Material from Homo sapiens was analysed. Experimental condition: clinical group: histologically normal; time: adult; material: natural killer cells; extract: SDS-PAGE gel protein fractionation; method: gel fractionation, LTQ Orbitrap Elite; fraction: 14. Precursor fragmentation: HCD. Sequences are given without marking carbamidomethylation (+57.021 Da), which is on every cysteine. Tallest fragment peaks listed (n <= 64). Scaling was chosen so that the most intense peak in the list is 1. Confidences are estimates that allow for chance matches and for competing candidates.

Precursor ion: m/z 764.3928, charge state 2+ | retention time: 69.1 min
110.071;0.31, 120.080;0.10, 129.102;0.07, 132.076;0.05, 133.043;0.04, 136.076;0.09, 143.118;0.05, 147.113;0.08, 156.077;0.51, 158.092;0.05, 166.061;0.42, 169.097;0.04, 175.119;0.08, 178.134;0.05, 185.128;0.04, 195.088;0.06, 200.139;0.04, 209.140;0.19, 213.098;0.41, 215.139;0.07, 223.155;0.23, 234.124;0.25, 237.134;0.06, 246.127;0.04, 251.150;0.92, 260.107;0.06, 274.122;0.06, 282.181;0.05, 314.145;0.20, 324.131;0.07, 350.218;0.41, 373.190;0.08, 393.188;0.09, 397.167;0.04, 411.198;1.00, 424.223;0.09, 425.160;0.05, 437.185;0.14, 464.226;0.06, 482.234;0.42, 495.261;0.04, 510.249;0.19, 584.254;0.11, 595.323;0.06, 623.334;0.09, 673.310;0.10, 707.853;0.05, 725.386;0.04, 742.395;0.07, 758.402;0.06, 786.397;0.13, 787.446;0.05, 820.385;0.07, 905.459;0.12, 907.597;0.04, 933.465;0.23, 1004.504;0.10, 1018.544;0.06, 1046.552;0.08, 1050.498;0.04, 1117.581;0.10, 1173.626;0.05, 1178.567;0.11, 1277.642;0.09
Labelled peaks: [(110.071, "H immonium"), (120.080, "F immonium"), (133.043, "C(cam) immonium"), (136.076, "Y immonium"), (156.077, "y1"), (169.097, "internal-AP"), (185.128, "internal-IA"), (195.088, "y2-H2O"), (209.140, "internal-HV-CO"), (213.098, "y2"), (223.155, "a2"), (237.134, "internal-HV"), (246.127, "internal-CL-CO"), (251.150, "b2"), (260.107, "internal-VC"), (274.122, "internal-CL"), (282.181, "internal-IAP"), (314.145, "y3"), (350.218, "b3"), (373.190, "internal-VCL"), (393.188, "y4-H2O"), (397.167, "internal-HVC"), (411.198, "y4"), (424.223, "internal-LYF"), (437.185, "internal-CLY"), (464.226, "y5-H2O"), (482.234, "y5"), (495.261, "internal-YFIA"), (510.249, "b4"), (584.254, "internal-CLYF"), (595.323, "y6"), (623.334, "b5"), (707.853, "y12++"), (742.395, "y7"), (758.402, "a6"), (786.397, "b6"), (905.459, "y8"), (933.465, "b7"), (1018.544, "y9"), (1046.552, "b8"), (1117.581, "b9"), (1178.567, "y10"), (1277.642, "y11")]
Likeliest peptide: IHVCLYFIAPTGH (almost certain)
Modified residues: only the fixed ones; Chemical formula: C72H106N18O17S; Precursor mass error: +0.4 ppm; Explained intensity: 80%; Taxon: Homo sapiens; Observed mass: 1526.771 Da